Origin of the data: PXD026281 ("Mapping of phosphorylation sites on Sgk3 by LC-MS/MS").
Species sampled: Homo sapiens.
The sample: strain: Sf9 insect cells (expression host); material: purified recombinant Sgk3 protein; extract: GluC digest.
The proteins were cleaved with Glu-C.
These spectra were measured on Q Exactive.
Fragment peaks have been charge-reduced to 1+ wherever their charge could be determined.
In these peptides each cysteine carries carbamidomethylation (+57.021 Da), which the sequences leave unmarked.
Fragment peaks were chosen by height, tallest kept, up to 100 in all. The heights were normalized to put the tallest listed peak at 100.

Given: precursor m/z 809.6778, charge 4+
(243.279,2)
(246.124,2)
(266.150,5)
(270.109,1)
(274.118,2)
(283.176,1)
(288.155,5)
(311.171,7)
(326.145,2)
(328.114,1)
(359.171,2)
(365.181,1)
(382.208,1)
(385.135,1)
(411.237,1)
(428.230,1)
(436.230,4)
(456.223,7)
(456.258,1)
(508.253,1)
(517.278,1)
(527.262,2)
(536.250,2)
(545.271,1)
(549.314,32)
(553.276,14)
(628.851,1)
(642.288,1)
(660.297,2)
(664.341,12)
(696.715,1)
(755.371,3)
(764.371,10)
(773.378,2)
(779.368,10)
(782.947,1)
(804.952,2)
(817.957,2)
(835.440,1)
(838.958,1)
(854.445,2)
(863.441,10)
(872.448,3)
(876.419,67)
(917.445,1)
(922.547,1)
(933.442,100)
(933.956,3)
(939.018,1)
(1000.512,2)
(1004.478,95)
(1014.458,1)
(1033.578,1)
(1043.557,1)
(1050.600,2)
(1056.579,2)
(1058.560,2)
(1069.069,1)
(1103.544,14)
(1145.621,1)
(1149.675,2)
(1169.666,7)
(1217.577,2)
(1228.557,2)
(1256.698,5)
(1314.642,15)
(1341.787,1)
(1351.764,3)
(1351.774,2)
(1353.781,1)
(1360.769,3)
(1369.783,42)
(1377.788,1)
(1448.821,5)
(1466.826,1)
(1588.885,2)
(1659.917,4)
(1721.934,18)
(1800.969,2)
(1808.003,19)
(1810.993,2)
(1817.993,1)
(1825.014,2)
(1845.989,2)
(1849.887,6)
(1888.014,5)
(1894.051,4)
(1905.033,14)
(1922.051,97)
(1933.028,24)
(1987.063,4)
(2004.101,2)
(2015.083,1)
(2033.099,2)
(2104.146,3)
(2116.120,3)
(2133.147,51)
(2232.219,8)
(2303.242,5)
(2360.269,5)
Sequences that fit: {"SLSWADLVQKKIPPPFNPNVAGPDDIRNF": 0.99}
Modified residues: none | Precursor error: -0.2 ppm | Explained intensity: 82% | Cleavages seen: 19 of 28 | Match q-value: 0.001 | Source protein: Serine/threonine-protein kinase Sgk3 (SGK3, Q96BR1) | Termini: one end was not made by the enzyme | Residues the ladder does not order: S1-S3, W4-A5, P14-F16, P18-N19, R27-F29
Peak annotations:
y3	436.230
y4	549.314
y5	664.341
y6	779.368
y7	876.419
y8	933.442
y9	1004.478
y10	1103.544
y12	1314.642
y17^2	933.956
b3	288.155
b5	545.271
b6	660.297
b7	773.378
b8	872.448
b9	1000.512
b11	1256.698
b11^2	628.851
b12	1369.783
b13	1466.826
b16	1808.003
b17	1922.051
b19	2133.147
b20	2232.219
b21	2303.242
b22	2360.269
y17-NH3	1849.887
b4-H2O	456.223
b5-H2O	527.262
b6-H2O	642.288
b7-H2O	755.371
b8-H2O	854.445
b12-H2O	1351.774
b13-H2O	1448.821
b17-NH3	1905.033
b19-NH3	2116.120
b19-NH3^2	1058.560
a5	517.278
a12	1341.787
a17	1894.051
internal-SW-CO	246.124
internal-GPD	270.109
internal-SW	274.118
internal-PNV	311.171
internal-NPN	326.145
internal-PDD	328.114
internal-PFN	359.171
internal-PNVA	382.208
internal-GPDD	385.135
internal-PPPFN	553.276